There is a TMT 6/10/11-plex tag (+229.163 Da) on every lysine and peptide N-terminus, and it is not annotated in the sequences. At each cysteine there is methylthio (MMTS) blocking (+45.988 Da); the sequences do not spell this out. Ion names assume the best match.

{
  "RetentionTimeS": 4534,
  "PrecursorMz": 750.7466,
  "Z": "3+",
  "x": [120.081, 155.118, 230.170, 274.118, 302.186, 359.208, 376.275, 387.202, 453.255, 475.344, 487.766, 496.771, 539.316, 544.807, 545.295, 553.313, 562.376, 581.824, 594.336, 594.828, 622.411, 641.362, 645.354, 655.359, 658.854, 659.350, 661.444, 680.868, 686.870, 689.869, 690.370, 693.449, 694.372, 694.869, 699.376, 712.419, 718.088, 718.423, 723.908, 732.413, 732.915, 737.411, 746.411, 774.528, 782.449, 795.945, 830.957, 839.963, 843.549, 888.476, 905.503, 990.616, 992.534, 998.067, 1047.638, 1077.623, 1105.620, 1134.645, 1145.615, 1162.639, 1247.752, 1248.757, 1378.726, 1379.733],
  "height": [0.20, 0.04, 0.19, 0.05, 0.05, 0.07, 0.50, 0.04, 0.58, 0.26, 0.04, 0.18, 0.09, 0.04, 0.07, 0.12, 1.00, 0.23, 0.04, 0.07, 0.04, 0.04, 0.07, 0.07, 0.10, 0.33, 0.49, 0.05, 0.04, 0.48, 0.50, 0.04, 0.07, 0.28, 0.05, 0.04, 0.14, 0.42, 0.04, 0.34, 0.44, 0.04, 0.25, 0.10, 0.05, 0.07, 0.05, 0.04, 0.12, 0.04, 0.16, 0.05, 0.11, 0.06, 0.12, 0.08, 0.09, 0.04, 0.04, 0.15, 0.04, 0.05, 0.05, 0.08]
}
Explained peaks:
376.28,y1
475.34,y2
562.38,y3
661.44,y4
774.53,y5
544.81,y7 2+
1145.62,y8
905.50,b6
453.26,b6 2+
992.53,b7
496.77,b7 2+
1105.62,b8
553.31,b8 2+
1162.64,b9
581.82,b9 2+
655.36,b10 2+
843.55,y6-H3PO4
990.62,y7-H3PO4
1047.64,y8-H3PO4
1247.75,y10-H3PO4
888.48,b6-NH3
487.77,b7-H2O 2+
1378.73,b11-H3PO4
689.87,b11-H3PO4 2+
746.41,b12-H3PO4 2+
795.95,b13-H3PO4 2+
1077.62,a8
1134.65,a9
718.09,precursor-H3PO4 3+
120.08,immonium F
230.17,cleaved tag
690.37,b11-H3PO4 2+ isotope
1248.76,y10-H3PO4 isotope
1379.73,b11-H3PO4 isotope
Match: RVSFADSLGFS[Phospho]LVSVK, 99%
Mods: phosphorylation on S11; Calculated monoisotopic mass: 2249.2227 Da; Precursor mass error: -2.1 ppm; Backbone bonds with an ion: 10 of 15; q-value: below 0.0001; Order not shown by the fragments: R1-D6

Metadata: organism=Mus musculus. Recorded for this sample: strain: C57BL/6J; material: quadriceps muscle; extract: TiO2 phosphopeptide enrichment (acetyl-lysine flow-through); sex: female; mixed groups: young, aged, aged + Corylin, pooled reference. Proteins were digested with trypsin. Instrument for these spectra: Orbitrap Fusion Lumos.